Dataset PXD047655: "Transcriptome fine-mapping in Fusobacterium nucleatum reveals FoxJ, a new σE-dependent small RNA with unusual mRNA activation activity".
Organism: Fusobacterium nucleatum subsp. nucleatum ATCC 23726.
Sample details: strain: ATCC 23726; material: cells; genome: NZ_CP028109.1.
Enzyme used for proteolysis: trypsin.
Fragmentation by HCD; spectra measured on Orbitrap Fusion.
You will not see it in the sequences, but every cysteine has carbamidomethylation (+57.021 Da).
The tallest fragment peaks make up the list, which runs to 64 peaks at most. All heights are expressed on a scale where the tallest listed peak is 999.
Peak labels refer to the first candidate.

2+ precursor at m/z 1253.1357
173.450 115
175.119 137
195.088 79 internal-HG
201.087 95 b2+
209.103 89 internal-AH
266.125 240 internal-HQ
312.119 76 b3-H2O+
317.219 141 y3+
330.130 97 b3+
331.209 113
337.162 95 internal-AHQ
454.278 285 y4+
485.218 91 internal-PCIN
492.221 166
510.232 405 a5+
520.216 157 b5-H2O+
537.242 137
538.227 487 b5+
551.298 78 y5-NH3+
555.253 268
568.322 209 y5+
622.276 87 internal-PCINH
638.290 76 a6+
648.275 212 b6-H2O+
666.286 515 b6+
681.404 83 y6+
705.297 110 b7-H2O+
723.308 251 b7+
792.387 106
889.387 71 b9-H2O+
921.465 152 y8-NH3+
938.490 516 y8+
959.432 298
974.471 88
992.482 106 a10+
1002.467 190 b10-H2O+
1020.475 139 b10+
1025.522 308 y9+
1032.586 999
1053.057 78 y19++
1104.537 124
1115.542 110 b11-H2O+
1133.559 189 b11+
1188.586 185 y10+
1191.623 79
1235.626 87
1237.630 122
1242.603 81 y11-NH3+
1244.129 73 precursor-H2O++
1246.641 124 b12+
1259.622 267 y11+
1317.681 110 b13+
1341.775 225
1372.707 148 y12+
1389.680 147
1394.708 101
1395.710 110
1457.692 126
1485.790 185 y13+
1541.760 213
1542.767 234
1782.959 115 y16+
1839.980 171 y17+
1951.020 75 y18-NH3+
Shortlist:
1. EAEAHQGPSIIIAYSPCINHGIK (prob. 99%)
Modified residues: only the fixed ones
Matched intensity: 65%
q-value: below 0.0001
Residues whose order the peaks leave open: E1-A2, P8-I10, P16-C17, G21-K23